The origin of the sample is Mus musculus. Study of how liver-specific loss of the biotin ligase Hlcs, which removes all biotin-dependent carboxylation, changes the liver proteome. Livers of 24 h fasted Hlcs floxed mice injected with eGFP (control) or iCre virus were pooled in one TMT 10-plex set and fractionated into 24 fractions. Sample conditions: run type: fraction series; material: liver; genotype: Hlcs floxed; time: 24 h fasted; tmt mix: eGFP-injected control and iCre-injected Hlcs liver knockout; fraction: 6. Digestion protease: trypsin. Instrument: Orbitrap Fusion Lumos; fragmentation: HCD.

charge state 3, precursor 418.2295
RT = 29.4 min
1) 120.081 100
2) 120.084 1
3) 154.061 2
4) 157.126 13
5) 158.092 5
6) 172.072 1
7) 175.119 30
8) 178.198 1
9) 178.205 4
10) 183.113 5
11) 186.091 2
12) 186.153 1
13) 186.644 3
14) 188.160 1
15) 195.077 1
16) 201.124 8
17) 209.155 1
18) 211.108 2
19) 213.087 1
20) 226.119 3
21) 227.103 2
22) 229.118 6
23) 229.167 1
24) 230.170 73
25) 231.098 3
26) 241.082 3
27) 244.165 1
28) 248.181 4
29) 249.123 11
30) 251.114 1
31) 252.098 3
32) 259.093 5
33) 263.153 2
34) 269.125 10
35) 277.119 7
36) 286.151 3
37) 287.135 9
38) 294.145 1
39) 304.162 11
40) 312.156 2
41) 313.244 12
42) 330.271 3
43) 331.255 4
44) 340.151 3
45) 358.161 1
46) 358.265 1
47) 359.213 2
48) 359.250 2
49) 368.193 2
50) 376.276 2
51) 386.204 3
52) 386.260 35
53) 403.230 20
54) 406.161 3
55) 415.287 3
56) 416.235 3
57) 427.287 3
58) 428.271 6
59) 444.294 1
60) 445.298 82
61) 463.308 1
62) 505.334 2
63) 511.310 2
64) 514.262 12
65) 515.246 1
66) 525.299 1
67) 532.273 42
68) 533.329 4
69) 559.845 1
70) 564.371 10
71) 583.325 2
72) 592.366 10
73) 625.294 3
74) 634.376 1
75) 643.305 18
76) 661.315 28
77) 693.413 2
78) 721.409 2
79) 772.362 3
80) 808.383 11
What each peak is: imm. F 120.081; b2 445.298; tag ion 230.170; y4 532.273; y1 175.119; y5 661.315; y3 403.230; y5-H2O 643.305; y4-H2O 514.262; int. FE-CO 249.123; y6 808.383; y2 304.162; b3 592.366; a3 564.371; y2-NH3 287.135; int. EV-CO 201.124; int. FE 277.119; b2-NH3 428.271; int. EV 229.118; int. EE 259.093; y1-NH3 158.092; int. EE-H2O 241.082; y3-NH3 386.204; int. FEE 406.161; y2-H2O 286.151; b2-H2O 427.287; int. EE-CO 231.098; int. EEV-H2O 340.151; int. K(tmt)F 505.334; int. EV-H2O 211.108; b4 721.409; a4 693.413; y7^2 583.325; y4-NH3 515.246; int. EEV 358.161; int. K(tmt)FE 634.376
ID: SK(tmt)FEEVER (confidence 0.99)
Modifications: a TMT 6/10/11-plex tag on K2 | Bonds covered: 7 of 7 | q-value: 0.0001 | Organism: Mus musculus | Measured neutral mass: 1251.667 Da | Order not shown by the fragments: none